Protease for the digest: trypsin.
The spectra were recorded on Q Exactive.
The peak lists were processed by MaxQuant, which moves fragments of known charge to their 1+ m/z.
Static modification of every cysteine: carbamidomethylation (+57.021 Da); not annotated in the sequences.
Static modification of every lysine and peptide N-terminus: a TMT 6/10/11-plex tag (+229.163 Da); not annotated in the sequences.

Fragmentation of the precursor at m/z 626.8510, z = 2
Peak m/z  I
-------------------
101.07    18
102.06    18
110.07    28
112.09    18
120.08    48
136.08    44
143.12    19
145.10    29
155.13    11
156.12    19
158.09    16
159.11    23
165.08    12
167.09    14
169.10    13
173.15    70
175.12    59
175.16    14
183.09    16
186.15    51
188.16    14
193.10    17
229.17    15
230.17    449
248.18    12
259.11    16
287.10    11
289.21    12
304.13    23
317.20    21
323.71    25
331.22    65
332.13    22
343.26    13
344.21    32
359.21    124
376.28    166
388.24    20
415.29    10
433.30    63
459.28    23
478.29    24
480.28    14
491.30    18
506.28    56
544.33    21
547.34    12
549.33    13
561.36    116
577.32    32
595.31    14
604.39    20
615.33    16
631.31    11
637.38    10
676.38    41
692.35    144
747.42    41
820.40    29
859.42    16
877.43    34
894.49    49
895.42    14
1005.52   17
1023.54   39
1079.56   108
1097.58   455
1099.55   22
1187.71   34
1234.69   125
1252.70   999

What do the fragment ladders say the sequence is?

The neutral mass is 1251.687 Da for the 2+ precursor at m/z 626.8510.

y series, C-terminal end first, starting from the mass of water plus a proton (19.018):
y1 376.28: +357.26 = K(+229.16)
y2 433.30: +57.02 = G
y3 561.36: +128.06 = Q
y4 676.38: +115.02 = D
y5 747.42: +71.04 = A
y6 894.49: +147.07 = F
From the last y ion to the intact peptide (MH+): 358.20 = E with the terminal +229.16

b ions, from the N-terminus, starting at a proton (1.007):
b1 359.21: +358.20 = E with the terminal +229.16
b2 506.28: +147.07 = F
b3 577.32: +71.04 = A
b4 692.35: +115.03 = D
b5 820.40: +128.05 = Q
b6 877.43: +57.03 = G
Subtracting water and the last b ion from MH+: 357.25 = K(+229.16)

So the match is EFADQGK, and its mass works out to 1251.686 Da.

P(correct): 0.99
Ion assignments:
* 101.07 = imm(Q)
* 102.06 = imm(E)
* 120.08 = imm(F)
* 230.17 = intact tag
* 331.22 = a(1)+
* 359.21 = b(1)+
* 376.28 = y(1)+
* 415.29 = y(2)-H2O+
* 433.30 = y(2)+
* 478.29 = a(2)+
* 506.28 = b(2)+
* 544.33 = y(3)-NH3+
* 549.33 = a(3)+
* 561.36 = y(3)+
* 577.32 = b(3)+
* 676.38 = y(4)+
* 692.35 = b(4)+
* 747.42 = y(5)+
* 820.40 = b(5)+
* 859.42 = b(6)-H2O+
* 877.43 = b(6)+
* 894.49 = y(6)+
* 1252.70 = parent+